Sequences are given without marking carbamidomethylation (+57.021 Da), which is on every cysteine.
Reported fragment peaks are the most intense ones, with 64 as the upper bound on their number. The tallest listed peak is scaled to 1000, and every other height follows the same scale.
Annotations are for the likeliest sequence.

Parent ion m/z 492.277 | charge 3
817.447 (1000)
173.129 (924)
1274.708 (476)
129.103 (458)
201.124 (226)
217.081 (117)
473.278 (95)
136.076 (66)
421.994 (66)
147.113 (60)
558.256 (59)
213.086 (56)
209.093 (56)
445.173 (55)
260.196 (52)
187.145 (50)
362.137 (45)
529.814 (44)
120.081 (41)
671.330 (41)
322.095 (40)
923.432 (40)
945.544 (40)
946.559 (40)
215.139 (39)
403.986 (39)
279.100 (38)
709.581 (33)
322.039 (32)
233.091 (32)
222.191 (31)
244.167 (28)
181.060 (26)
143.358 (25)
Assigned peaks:
mz,ion
129.103,y1-H2O
147.113,y1
173.129,a2
187.145,y3^2
201.124,b2
217.081,int. TD
260.196,y2
445.173,int. PEW(diox)
473.278,y7^2
529.814,y8^2
558.256,int. PEW(diox)L
817.447,y6
945.544,y7
1274.708,y10
Possible identities:
* TVTDIKPEW(diox)LLK [85%]
Chemical formula: C68H111N15O21
Theoretical neutral mass: 1473.8079 Da
Bond coverage: 7 of 11

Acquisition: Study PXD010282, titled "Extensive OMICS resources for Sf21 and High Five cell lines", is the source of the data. Species in the dataset: Spodoptera frugiperda and Trichoplusia ni. Experimental condition: strain: High Five; material: cells; extract: tryptic peptides, high pH reversed-phase prefractionated; method: MaxQuant Andromeda peak list, HCD FTMS. Proteolysis: trypsin. The peak lists were processed by MaxQuant, which moves fragments of known charge to their 1+ m/z.